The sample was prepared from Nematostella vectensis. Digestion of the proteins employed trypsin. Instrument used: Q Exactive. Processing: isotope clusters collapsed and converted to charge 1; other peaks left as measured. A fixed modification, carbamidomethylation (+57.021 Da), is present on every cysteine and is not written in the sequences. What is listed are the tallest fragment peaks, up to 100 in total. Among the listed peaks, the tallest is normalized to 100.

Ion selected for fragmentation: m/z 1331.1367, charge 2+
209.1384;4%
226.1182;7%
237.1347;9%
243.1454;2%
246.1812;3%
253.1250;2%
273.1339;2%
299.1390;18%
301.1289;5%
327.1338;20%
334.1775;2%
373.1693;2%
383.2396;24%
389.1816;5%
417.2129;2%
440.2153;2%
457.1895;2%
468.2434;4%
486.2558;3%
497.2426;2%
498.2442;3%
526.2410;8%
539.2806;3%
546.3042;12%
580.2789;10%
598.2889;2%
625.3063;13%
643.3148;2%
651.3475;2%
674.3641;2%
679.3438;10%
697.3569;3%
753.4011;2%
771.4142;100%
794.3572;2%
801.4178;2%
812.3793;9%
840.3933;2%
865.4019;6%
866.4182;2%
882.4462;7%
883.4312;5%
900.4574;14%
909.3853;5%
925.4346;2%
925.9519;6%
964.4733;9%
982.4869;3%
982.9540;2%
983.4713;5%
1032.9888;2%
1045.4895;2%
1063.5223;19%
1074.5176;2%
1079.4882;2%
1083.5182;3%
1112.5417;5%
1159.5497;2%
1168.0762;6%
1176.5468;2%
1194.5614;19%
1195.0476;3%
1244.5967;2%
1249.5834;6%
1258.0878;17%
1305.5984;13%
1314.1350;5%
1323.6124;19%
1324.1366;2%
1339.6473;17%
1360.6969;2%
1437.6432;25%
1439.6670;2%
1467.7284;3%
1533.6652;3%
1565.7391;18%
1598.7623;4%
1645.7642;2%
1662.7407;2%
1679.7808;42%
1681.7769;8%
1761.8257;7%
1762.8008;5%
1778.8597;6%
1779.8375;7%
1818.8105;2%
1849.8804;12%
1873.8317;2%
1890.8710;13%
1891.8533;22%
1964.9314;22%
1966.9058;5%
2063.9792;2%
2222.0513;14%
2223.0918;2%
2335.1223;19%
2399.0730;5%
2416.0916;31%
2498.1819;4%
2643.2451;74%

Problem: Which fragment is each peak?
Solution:
246.1812: y2
383.2396: y3
546.3042: y4
674.3641: y5
771.4142: y6
900.4574: y7
1063.5223: y8
1194.5614: y9
1437.6432: y11
1565.7391: y12
1679.7808: y13
840.3933: y13(2+)
1778.8597: y14
1849.8804: y15
925.4346: y15(2+)
1964.9314: y16
982.9540: y16(2+)
2063.9792: y17
2222.0513: y19
2335.1223: y20
1168.0762: y20(2+)
2498.1819: y21
1249.5834: y21(2+)
327.1338: b2
440.2153: b3
497.2426: b4
598.2889: b5
697.3569: b6
812.3793: b7
883.4312: b8
982.4869: b9
1339.6473: b12
1467.7284: b13
1598.7623: b14
1761.8257: b15
1890.8710: b16
2416.0916: b20
1258.0878: b21(2+)
882.4462: y7-18
1045.4895: y8-18
1176.5468: y9-18
1305.5984: y10-17
1662.7407: y13-17
1074.5176: y18-17(2+)
1159.5497: y20-17(2+)
580.2789: b5-18
679.3438: b6-18
794.3572: b7-18
865.4019: b8-18
964.4733: b9-18
1079.4882: b10-17
1873.8317: b16-17
2399.0730: b20-17
299.1390: a2
209.1384: internal-HV-28
226.1182: internal-PQ
237.1347: internal-HV
243.1454: internal-NK
273.1339: internal-YH-28
301.1289: internal-YH
334.1775: internal-YLG
373.1693: internal-GTVD
389.1816: internal-PQY
526.2410: internal-PQYH
625.3063: internal-PQYHV

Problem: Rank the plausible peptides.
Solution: YYLGTVDAVNKDQMYEPQYHVK (high, 99%)

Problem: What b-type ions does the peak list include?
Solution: b2, b3, b4, b5, b6, b7, b8, b9, b12, b13, b14, b15, b16, b20 and b21.

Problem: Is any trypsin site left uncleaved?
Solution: 1, namely after K11.

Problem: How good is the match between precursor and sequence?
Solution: With a calculated m/z of 1331.1363, the error comes to +0.3 ppm.

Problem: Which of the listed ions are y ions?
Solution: y2, y3, y4, y5, y6, y7, y8, y9, y11, y12, y13, y14, y15, y16, y17, y19, y20 and y21.